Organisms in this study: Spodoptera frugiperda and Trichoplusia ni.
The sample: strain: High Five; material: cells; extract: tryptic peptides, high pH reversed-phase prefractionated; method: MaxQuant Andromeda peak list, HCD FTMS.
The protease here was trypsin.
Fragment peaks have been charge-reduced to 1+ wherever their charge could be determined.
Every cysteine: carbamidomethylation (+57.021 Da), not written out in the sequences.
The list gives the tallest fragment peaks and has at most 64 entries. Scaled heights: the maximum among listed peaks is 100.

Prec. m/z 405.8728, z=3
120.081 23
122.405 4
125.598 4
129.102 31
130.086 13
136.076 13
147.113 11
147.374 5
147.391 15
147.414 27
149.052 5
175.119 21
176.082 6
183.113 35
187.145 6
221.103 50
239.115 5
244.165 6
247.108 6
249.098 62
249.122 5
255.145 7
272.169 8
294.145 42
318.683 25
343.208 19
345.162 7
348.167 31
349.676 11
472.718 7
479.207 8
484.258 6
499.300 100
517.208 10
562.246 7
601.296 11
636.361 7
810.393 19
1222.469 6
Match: (pyro)-QHVMTHGVAPR
Match confidence: almost certain
Mods: cyclisation to pyroglutamate on the N-terminus
Chemical formula: C52H82N18O14S
Theoretical neutral mass: 1214.5979 Da
Mass error: -1.1 ppm
Share of listed intensity explained: 53%
Bond coverage: 8 of 10
Measured neutral mass: 1214.597 Da
Order not shown by the fragments: Q1-H2, G7-V8
Ion assignments: 175.12 [y1], 272.17 [y2], 343.21 [y3], 499.30 [y5], 636.36 [y6], 318.68 [y6++], 484.26 [y9++], 249.10 [b2], 348.17 [b3], 479.21 [b4], 472.72 [b9++], 255.15 [y2-NH3], 562.25 [b5-H2O], 221.10 [a2], 239.12 [internal TH]